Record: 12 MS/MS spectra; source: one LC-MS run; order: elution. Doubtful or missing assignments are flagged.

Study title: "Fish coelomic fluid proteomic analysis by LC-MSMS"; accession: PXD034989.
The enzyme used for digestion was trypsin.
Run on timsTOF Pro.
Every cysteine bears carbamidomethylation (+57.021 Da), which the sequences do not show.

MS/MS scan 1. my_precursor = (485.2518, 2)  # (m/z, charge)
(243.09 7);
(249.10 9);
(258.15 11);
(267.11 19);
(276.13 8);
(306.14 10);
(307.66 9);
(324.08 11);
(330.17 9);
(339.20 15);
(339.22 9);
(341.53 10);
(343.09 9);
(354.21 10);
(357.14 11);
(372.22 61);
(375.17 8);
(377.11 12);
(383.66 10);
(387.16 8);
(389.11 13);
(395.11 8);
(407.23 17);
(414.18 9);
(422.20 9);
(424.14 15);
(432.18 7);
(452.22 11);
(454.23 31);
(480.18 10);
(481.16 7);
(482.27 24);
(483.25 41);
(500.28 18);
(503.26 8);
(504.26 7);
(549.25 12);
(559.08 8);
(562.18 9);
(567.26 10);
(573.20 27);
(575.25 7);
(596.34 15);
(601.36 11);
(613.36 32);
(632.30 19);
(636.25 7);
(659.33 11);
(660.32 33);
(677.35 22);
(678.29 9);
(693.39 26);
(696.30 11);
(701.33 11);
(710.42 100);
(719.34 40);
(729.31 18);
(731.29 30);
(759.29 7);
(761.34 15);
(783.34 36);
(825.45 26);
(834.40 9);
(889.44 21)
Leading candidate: GSDPIQPQK
Reliability: 0.95
Modified residues: none
Precursor neutral mass: 968.489 Da
Interpreted peaks:
ion	m/z
y3	372.22
y4	500.28
y5	613.36
y6	710.42
y7	825.45
b4	357.14
y2-NH3	258.15
y3-H2O	354.21
y4-H2O	482.27
y4-NH3	483.25
y5-NH3	596.34
y6-NH3	693.39
b5-H2O	452.22
internal DPIQ	454.23

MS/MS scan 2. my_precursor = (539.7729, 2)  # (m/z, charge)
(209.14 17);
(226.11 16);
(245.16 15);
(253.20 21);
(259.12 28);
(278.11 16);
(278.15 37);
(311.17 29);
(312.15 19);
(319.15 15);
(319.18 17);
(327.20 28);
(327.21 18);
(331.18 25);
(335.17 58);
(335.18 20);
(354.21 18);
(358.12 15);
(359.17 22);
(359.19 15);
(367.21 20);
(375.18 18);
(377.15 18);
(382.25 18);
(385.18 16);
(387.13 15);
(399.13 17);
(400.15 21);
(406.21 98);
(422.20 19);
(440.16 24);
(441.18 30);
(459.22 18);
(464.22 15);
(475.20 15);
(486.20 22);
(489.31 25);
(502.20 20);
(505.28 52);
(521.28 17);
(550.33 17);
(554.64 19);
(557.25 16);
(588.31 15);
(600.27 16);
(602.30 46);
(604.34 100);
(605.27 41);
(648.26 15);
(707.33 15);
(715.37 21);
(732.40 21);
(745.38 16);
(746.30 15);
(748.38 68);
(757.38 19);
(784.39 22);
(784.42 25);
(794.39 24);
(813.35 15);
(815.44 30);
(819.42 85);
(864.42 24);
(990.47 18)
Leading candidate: AQM(+15.99)QVVAGMK
Reliability: 0.90
Modified residues: oxidation on M3
Precursor neutral mass: 1077.531 Da
Interpreted peaks:
ion	m/z
y2	278.15
y3	335.17
y4	406.21
y5	505.28
y6	604.34
y7	732.40
b4	475.20
y7-NH3	715.37
y9-NH3	990.47
a3	319.15
internal QVV	327.20
internal VAGM	359.17

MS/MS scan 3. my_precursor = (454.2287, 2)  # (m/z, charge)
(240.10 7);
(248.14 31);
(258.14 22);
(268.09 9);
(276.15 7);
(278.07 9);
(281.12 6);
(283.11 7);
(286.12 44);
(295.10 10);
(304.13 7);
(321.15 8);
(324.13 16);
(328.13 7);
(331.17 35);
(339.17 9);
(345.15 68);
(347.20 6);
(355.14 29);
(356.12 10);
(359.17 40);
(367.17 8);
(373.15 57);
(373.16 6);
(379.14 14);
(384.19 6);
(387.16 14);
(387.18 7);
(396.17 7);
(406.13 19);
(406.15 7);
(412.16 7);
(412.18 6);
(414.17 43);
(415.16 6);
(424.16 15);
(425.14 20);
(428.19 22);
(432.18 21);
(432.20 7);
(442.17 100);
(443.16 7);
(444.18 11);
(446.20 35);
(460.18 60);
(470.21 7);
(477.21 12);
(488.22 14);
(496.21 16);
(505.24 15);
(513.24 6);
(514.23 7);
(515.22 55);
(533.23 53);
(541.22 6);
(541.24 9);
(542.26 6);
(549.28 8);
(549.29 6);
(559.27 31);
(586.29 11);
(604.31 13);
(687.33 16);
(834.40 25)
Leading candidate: SRDSSVEK
Reliability: 0.60
Precursor neutral mass: 906.443 Da
Interpreted peaks:
ion	m/z
y5	549.29
b3	359.17
b4	446.20
b5	533.23
y2-H2O	258.14
b4-H2O	428.19
b5-H2O	515.22
a3	331.17
a5	505.24

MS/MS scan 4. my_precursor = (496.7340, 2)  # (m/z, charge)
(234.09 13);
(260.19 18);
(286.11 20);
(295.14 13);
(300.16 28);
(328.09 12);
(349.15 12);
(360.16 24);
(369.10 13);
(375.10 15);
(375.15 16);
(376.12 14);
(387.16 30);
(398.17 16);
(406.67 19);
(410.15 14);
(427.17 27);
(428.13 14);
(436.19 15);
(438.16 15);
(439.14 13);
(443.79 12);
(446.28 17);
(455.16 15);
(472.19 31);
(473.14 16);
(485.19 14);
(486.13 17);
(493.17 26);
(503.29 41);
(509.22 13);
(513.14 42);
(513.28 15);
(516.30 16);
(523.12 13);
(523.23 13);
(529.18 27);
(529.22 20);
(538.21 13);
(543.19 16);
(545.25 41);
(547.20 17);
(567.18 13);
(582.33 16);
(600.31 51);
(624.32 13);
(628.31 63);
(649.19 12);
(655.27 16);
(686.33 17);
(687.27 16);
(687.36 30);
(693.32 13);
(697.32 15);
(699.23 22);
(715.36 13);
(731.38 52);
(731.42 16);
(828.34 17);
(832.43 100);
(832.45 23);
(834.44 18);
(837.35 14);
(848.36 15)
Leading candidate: CTNNGWIK
Reliability: 0.90
Modified residues: only the fixed ones
Precursor neutral mass: 991.453 Da
Interpreted peaks:
ion	m/z
y2	260.19
y4	503.29
y6	731.38
y7	832.43
b3	376.12
y5-NH3	600.31
b4-NH3	473.14
b5-H2O	529.18
b7-H2O	828.34
a2	234.09
internal TNNG	387.16
internal NNGW	472.19

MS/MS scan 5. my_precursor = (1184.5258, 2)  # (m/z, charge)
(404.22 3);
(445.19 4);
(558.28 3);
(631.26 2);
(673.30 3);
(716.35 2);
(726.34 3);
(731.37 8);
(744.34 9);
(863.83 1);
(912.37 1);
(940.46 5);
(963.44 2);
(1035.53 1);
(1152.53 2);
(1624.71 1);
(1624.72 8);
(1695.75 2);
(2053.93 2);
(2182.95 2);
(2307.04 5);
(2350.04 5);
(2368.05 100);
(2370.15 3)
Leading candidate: SVEEIDAPVSM(+15.99)ANM(+15.99)MPETSAAR
Reliability: 0.35
Lower-ranked matches: SVEEIDAPVSM(+15.99)ANMM(+15.99)PETSAAR [0.30]; SVEEIDAPVSMANM(+15.99)M(+15.99)PETSAAR [0.25]
Precursor neutral mass: 2367.037 Da
Interpreted peaks (top candidate):
ion	m/z
y4	404.22
y7	731.37
y15	1624.71
y16	1695.75
b4	445.19
b5	558.28
b6	673.30
b7	744.34
b9	940.46
b7-H2O	726.34
a7	716.35
prec-CH4SO²⁺	1152.53
prec	2368.05

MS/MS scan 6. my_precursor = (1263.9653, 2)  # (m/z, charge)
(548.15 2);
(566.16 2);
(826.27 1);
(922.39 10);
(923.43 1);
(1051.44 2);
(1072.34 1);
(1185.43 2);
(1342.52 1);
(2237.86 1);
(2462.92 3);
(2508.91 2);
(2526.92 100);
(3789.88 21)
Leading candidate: ECM(+15.99)EPYMDLCMEPCTQDSSK
Reliability: 0.90
Modified residues: oxidation on M3
Precursor neutral mass: 2525.916 Da
Interpreted peaks:
ion	m/z
y8	922.39
y9	1051.44
y11	1342.52
y18	2237.86
b4	566.16
b6	826.27
b8	1072.34
b9	1185.43
b4-H2O	548.15
prec	2526.92

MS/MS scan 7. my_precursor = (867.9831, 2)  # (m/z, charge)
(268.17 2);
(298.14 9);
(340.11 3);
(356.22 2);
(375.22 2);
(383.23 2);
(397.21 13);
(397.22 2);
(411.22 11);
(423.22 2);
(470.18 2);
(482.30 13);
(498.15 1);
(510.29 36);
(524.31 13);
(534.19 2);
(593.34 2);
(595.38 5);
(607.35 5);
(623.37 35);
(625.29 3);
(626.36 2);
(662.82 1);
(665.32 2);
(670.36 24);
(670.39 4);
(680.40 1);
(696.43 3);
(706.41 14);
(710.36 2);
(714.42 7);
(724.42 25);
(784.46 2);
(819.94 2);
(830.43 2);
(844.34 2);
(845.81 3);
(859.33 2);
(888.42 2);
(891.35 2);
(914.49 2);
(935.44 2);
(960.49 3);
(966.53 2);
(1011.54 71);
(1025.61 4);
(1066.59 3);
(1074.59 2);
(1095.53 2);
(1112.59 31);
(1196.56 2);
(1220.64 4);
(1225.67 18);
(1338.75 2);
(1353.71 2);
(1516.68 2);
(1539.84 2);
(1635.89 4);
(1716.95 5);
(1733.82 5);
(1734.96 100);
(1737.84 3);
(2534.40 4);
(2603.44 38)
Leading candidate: no reliable match
Precursor neutral mass: 1733.952 Da

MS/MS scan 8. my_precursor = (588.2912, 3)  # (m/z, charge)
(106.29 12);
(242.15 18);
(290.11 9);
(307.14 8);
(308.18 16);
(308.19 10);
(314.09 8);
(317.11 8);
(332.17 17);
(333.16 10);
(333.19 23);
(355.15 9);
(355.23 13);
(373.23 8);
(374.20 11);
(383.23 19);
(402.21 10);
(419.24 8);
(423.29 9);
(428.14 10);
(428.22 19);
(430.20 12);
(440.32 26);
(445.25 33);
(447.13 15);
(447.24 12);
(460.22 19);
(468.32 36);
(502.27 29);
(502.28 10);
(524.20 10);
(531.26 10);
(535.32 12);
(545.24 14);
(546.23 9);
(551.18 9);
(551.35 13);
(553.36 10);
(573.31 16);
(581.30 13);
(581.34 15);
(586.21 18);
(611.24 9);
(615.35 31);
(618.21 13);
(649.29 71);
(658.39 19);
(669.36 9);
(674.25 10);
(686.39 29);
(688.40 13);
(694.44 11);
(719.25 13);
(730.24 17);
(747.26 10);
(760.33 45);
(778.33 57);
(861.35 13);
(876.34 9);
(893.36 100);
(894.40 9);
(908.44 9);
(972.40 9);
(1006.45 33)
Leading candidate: LQIIM(+15.99)AALDESDNWK
Reliability: 0.99
Modified residues: oxidation on M5
Precursor neutral mass: 1761.852 Da
Interpreted peaks:
ion	m/z
y2	333.19
y3	447.24
y5	649.29
y6	778.33
y7	893.36
y8	1006.45
b2	242.15
b3	355.23
b4	468.32
b5	615.35
b6	686.39
y3-NH3	430.20
y4-NH3	545.24
y6-H2O	760.33
y7-NH3	876.34
b5-CH4SO	551.35
b6-NH3	669.36
a4	440.32
a6	658.39
internal M(+15.99)AA	290.11
internal SDN	317.11
internal IM(+15.99)A	332.17
internal IIM(+15.99)A	445.25
internal DESD	447.13
internal QIIM(+15.99)	502.27

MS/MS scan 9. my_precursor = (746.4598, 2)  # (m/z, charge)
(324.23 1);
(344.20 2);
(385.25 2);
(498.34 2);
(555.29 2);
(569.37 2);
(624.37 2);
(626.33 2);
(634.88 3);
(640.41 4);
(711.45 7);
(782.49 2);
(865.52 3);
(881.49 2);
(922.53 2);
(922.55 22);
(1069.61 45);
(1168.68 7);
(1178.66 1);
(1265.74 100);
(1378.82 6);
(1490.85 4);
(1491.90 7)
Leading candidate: no peptide assigned
Precursor neutral mass: 1490.905 Da

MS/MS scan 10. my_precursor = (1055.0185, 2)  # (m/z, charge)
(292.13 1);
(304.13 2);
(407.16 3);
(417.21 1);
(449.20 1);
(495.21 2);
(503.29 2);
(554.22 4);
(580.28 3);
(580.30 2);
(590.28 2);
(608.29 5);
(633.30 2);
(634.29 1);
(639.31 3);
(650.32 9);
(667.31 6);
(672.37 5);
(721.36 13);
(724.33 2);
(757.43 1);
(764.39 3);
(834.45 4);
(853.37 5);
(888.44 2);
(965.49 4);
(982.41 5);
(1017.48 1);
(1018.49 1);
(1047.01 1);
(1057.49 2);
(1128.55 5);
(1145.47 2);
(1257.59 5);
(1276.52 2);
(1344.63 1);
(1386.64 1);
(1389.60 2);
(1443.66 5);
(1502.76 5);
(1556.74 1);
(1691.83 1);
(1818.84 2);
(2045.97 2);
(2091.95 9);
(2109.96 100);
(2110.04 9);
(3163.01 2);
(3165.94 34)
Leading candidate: YQDFLGKEYMIAM(+15.99)QSLR
Reliability: 0.99
Modified residues: oxidation on M13
Precursor neutral mass: 2108.022 Da
Interpreted peaks:
ion	m/z
y4	503.29
y5	650.32
y6	721.36
y7	834.45
y8	965.49
y9	1128.55
y10	1257.59
b2	292.13
b3	407.16
b4	554.22
b5	667.31
b6	724.33
y5-NH3	633.30
a5	639.31
Probable co-eluting peptide: ETTYIPYQLEDPVLCLR (2+), giving b4 495.21, b5 608.29, y6 757.43, y12 1502.76

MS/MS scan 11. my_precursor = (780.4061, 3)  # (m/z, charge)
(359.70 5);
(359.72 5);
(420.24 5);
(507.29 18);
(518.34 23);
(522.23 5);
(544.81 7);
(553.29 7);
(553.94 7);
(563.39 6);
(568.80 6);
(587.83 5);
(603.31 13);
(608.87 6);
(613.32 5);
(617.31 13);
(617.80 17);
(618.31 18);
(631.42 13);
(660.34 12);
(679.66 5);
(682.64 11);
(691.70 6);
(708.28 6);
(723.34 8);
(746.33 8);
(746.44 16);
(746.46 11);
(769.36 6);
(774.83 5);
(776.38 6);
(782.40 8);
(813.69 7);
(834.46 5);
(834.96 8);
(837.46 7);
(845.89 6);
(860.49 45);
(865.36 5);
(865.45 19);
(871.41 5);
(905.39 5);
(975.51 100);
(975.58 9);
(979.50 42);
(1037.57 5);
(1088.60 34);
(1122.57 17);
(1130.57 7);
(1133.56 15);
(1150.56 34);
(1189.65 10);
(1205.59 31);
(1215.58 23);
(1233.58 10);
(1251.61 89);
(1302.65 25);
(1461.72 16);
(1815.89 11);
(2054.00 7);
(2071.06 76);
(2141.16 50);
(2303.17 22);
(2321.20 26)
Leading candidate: no peptide assigned
Precursor neutral mass: 2338.196 Da

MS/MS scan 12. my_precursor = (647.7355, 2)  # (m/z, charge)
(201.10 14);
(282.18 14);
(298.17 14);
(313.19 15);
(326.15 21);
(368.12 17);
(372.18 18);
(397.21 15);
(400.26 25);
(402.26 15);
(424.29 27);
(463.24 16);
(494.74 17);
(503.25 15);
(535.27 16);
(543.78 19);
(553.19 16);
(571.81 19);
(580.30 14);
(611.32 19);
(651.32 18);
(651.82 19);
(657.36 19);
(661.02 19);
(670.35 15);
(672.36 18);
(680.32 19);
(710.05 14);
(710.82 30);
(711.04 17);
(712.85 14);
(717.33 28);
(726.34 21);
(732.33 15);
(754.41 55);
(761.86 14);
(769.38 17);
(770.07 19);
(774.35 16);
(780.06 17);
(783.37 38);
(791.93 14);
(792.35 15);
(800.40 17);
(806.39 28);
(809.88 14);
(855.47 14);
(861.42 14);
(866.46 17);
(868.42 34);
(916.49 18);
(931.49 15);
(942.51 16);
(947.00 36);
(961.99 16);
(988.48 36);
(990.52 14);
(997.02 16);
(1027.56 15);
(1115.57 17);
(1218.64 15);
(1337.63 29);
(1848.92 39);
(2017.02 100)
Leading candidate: M(+15.99)CCCSYNVGK
Reliability: 0.55
Precursor neutral mass: 1293.456 Da
Interpreted peaks:
ion	m/z
y5	580.30